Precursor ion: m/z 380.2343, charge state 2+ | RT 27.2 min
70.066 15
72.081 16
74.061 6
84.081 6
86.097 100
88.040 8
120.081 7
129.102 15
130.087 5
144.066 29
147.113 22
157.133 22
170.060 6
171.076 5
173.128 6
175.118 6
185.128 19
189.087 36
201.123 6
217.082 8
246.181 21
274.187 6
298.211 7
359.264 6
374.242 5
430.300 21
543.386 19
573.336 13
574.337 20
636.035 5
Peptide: DTIALVK - confident
Precursor mass error: +0.3 ppm; Share of listed intensity explained: 72%; Precursor neutral mass: 758.454 Da; Residues the ladder does not order: D1-T2
Labelled peaks: 147.113 (y1), 246.181 (y2), 359.264 (y3), 430.300 (y4), 543.386 (y5), 217.082 (b2), 129.102 (y1-H2O), 130.087 (y1-NH3), 88.040 (a1), 189.087 (a2), 157.133 (int(IA-CO)), 185.128 (int(IA)), 298.211 (int(IAL)), 72.081 (imm. V), 74.061 (imm. T), 84.081 (imm. K-NH3), 86.097 (imm. L/I)

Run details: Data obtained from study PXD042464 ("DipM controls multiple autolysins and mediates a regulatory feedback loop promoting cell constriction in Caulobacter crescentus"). Sample: Caulobacter vibrioides. Digestion: trypsin. Acquisition details: instrument Q Exactive Plus, fragmentation HCD.